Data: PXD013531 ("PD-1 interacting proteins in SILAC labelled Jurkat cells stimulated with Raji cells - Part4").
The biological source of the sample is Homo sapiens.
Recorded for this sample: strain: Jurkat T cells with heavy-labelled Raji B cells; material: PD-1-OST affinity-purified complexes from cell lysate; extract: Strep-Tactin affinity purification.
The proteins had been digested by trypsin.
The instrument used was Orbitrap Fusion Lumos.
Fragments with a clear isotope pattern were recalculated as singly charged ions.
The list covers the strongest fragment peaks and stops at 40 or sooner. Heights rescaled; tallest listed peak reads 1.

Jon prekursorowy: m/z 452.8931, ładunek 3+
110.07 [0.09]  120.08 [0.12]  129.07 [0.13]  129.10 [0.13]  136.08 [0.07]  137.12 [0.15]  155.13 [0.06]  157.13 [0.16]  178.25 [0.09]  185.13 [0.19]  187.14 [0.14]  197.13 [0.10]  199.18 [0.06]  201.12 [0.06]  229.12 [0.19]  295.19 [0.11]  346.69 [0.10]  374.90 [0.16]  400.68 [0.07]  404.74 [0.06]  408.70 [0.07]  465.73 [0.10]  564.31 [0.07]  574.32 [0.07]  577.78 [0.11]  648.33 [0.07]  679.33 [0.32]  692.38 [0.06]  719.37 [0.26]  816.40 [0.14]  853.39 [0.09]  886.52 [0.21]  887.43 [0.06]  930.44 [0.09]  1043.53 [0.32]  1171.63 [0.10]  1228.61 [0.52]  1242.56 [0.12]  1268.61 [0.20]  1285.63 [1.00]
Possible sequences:
1. AGGQINHDLHER[Label:13C(6)15N(4)]	99%
PTMs: a heavy SILAC label on R12 | Formula: C49[13C]6H87N17[15N]4O19 | Monoisotopic mass: 1355.6570 Da | Precursor mass error: +0.4 ppm | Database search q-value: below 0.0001 | Observed mass: 1355.657 Da | Order taken from the database: G3-Q4, L9-E11
Matched peaks:
110.07 [0.09][immonium H]  120.08 [0.12][unassigned]  129.07 [0.13][b2]  129.10 [0.13][unassigned]  136.08 [0.07][unassigned]  137.12 [0.15][unassigned]  155.13 [0.06][unassigned]  157.13 [0.16][unassigned]  178.25 [0.09][unassigned]  185.13 [0.19][y1]  187.14 [0.14][unassigned]  197.13 [0.10][unassigned]  199.18 [0.06][unassigned]  201.12 [0.06][int(DL-CO)]  229.12 [0.19][int(DL)]  295.19 [0.11][unassigned]  346.69 [0.10][unassigned]  374.90 [0.16][unassigned]  400.68 [0.07][unassigned]  404.74 [0.06][unassigned]  408.70 [0.07][y6²⁺]  465.73 [0.10][y7²⁺]  564.31 [0.07][y4]  574.32 [0.07][unassigned]  577.78 [0.11][y9-NH3²⁺]  648.33 [0.07][unassigned]  679.33 [0.32][y5]  692.38 [0.06][unassigned]  719.37 [0.26][unassigned]  816.40 [0.14][y6]  853.39 [0.09][unassigned]  886.52 [0.21][unassigned]  887.43 [0.06][unassigned]  930.44 [0.09][y7]  1043.53 [0.32][y8]  1171.63 [0.10][unassigned]  1228.61 [0.52][y10]  1242.56 [0.12][unassigned]  1268.61 [0.20][y11-NH3]  1285.63 [1.00][y11]